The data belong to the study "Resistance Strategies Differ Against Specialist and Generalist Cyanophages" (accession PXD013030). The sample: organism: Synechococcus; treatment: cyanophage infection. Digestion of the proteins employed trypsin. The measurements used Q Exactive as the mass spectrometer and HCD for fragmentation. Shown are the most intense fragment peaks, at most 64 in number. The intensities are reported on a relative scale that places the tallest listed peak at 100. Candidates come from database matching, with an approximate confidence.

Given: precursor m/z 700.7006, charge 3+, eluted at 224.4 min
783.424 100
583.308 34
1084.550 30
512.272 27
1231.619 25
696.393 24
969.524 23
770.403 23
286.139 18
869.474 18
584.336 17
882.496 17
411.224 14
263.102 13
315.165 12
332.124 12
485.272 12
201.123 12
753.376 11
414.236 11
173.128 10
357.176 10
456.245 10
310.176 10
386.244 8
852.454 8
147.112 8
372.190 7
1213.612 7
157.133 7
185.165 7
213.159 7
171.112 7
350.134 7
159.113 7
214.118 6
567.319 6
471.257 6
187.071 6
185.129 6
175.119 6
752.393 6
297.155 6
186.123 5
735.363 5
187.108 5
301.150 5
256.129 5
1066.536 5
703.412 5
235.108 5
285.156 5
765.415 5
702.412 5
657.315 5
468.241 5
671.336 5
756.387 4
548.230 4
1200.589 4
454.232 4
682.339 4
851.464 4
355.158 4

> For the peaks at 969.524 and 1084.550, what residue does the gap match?
Measured gap 115.026 versus residue mass 115.027: a match to aspartate (D).

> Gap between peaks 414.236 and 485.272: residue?
Gap 71.036: alanine (A), residue mass 71.037.

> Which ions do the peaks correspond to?
y1 at 147.112 | IA-CO internal at 157.133 | SV-CO internal at 159.113 | VA internal at 171.112 | a2 at 173.128 | IA internal at 185.129 | NV-CO internal at 186.123 | DA internal at 187.071 | SV internal at 187.108 | b2 at 201.123 | NV internal at 214.118 | FD-CO internal at 235.108 | FD internal at 263.102 | NVA internal at 285.156 | AVD internal at 286.139 | b3-H2O at 297.155 | SNV internal at 301.150 | y2 at 310.176 | b3 at 315.165 | FDS-H2O internal at 332.124 | FDS internal at 350.134 | AVDA internal at 357.176 | SNVA internal at 372.190 | y3 at 411.224 | b4 at 414.236 | b5-NH3 at 468.241 | b5 at 485.272 | y4 at 512.272 | y5 at 583.308 | b6 at 584.336 | b7-NH3 at 682.339 | y6 at 696.393 | b8-H2O at 752.393 | b8-NH3 at 753.376 | y7-H2O at 765.415 | b8 at 770.403 | y7 at 783.424 | b9-H2O at 851.464 | b9 at 869.474 | y8 at 882.496 | y9 at 969.524 | y10-H2O at 1066.536 | y10 at 1084.550 | b12-H2O at 1200.589 | y11-H2O at 1213.612 | y11 at 1231.619

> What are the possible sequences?
LSNVAVDAVFDSVSIATTYK
Estimated probability: 0.99

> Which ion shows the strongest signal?
The ion at m/z 783.424 is y7, corresponding to the last 7 residues (SIATTYK), charge 1+.

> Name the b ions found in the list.
b2, b3, b4, b5, b6, b8 and b9.

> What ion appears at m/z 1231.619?
m/z 1231.619 corresponds to y11, i.e. the last 11 residues (FDSVSIATTYK), charge 1+.

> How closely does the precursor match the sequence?
Expected m/z 700.7002; deviation +0.6 ppm.